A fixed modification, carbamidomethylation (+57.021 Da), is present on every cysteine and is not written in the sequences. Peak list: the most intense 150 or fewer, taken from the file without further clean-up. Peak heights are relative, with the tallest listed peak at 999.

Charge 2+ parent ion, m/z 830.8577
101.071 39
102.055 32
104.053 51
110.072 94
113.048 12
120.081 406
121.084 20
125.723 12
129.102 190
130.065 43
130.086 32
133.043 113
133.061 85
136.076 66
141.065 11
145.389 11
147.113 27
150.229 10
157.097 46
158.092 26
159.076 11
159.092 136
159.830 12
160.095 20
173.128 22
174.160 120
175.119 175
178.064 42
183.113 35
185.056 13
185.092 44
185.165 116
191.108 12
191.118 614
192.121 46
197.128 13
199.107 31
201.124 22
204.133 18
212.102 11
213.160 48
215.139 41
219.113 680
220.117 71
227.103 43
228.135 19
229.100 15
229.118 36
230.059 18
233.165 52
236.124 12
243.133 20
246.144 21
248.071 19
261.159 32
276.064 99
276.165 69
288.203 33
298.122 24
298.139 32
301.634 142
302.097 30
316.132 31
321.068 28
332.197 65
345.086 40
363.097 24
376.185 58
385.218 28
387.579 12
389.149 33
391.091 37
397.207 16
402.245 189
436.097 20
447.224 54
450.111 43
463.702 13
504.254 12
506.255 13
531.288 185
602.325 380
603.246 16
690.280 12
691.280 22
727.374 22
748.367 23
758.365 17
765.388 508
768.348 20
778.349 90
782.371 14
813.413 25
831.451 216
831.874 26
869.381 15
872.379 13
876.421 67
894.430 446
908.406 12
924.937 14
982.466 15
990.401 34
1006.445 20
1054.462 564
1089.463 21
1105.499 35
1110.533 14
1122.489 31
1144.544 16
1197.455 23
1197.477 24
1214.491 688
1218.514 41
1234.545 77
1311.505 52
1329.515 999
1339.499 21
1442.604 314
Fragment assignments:
- y(1) +R, 175.119
- y(2) +L, 288.203
- y(3) +N, 402.245
- y(4) +E, 531.288
- y(5) +A, 602.325
- y(6) +Y, 765.388
- y(7) +E, 894.430
- y(8) +C, 1054.462
- y(9) +C, 1214.491
- y(10) +D, 1329.515
- y(11) +L, 1442.604
- b(2) +AF, 219.113
- b(3) +L, 332.197
- b(4) +D, 447.224
- y(1)-NH3, 158.092
- y(3)-NH3, 385.218
- y(6)-NH3, 748.367
- y(7)-H2O, 876.421
- y(9)-NH3, 1197.455
- y(10)-H2O, 1311.505
- a(2), 191.118
- internal LD-CO, 201.124
- internal NL, 228.135
- internal LD, 229.118
- internal FL-CO, 233.165
- internal DC-CO, 248.071
- internal FL, 261.159
- internal DC, 276.064
- internal CC, 321.068
- internal FLD, 376.185
- internal LDC, 389.149
- internal DCC, 436.097
- internal CCE, 450.111
- imm E, 102.055
- imm F, 120.081
- imm C(cam), 133.043
- imm Y, 136.076
- imm F isotope, 121.084
- a(2) isotope, 192.121
- b(2) isotope, 220.117
Top hit: AFLDCCEYAENLR 0.99
Mods: only the fixed ones; Calculated mass: 1659.7021 Da; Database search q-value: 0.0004; Order not fixed by the main ion series: A1-F2

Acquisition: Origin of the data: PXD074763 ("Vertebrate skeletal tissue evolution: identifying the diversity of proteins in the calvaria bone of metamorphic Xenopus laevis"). Material from Xenopus laevis was analysed. Experimental condition: material: calvaria bone (frontoparietal); time: stage NF60 (metamorphic tadpole). The enzyme used for digestion was trypsin. The instrument used was Q Exactive HF-X. The peak lists were processed by MaxQuant, which moves fragments of known charge to their 1+ m/z.